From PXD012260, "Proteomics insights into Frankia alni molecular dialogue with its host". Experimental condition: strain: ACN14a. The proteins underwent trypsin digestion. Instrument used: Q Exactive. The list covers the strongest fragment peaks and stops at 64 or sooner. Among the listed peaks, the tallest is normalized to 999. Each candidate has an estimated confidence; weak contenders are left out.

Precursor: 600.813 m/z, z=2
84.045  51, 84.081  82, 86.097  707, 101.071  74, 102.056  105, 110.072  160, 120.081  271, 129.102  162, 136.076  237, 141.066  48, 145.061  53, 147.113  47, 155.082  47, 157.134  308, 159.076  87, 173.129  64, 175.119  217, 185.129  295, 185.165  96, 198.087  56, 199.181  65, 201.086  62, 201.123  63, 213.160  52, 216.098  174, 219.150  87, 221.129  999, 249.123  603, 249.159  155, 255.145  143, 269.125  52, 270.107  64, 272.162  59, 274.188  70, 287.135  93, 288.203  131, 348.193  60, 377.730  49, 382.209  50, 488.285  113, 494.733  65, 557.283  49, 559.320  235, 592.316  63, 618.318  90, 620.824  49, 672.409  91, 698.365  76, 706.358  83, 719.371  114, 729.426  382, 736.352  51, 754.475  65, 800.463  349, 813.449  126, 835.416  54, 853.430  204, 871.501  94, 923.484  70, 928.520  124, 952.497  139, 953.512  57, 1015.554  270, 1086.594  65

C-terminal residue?
Valine (V).

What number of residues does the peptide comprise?
Length: 10 residues.

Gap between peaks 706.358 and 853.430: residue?
Observed 147.072, residue mass 147.068, matched to phenylalanine (F).

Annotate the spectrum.
- y(2) +HV, 255.145
- y(5) +SHL, 592.316
- y(6) +N, 706.358
- y(7) +F, 853.430
- y(8) +V, 952.497
- b(2) +TF, 249.123
- b(3) +V, 348.193
- y(7)-H2O, 835.416
- a(2), 221.129
- L/I immonium, 86.097
- H immonium, 110.072
- F immonium, 120.081

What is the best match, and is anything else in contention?
  TFVFNSHLHV (99%)
Probably co-isolated: LASGAAGLAAELR, charge 2, m/z 600.34; its peaks: y(1) 175.119, b(2) 185.129, b(3) 272.162, y(2) 288.203, y(4) 488.285, y(5) 559.320, y(7) 729.426, y(8) 800.463, y(9) 871.501, y(10) 928.520, y(11) 1015.554, y(12) 1086.594